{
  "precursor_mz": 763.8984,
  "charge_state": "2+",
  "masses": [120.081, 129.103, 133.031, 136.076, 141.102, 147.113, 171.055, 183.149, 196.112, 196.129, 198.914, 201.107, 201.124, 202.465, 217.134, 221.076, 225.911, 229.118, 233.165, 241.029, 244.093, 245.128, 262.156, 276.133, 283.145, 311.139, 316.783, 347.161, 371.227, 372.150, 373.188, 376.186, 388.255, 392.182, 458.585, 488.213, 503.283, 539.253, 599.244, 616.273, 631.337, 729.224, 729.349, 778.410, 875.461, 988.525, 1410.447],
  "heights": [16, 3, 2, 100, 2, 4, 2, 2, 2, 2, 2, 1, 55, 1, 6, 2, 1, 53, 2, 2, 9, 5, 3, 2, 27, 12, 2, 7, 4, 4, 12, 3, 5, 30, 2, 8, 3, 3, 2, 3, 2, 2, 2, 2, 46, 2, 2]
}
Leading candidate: DIYFLPFQDQLK (0.99)
Modified residues: none
Molecular formula: C74H107N15O20
Theoretical neutral mass: 1525.7817 Da
Error: +0.4 ppm
Backbone bonds with an ion: 9 of 11
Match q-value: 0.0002
Species: Mus musculus
Observed mass: 1525.782 Da
Peak labels:
mz,ion
147.113,y1
388.255,y3
503.283,y4
631.337,y5
778.410,y6
875.461,y7
229.118,b2
392.182,b3
539.253,b4
129.103,y1-H2O
371.227,y3-NH3
201.124,a2
217.134,internal PF-CO
244.093,internal QD
245.128,internal PF
276.133,internal FQ
283.145,internal YF-CO
311.139,internal YF
372.150,internal QDQ
373.188,internal PFQ
488.213,internal PFQD
616.273,internal PFQDQ
120.081,imm F
136.076,imm Y

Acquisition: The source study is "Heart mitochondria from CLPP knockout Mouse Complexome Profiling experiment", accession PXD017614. Source organism: Mus musculus. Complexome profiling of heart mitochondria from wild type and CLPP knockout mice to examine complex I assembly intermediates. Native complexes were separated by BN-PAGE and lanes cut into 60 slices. Recorded for this sample: material: heart mitochondria; extract: digitonin, BN-PAGE gel slices. Enzyme used for proteolysis: trypsin. Analysis was carried out on Q Exactive. Multiply charged fragments may be listed at their singly charged m/z, since the data were charge-deconvoluted.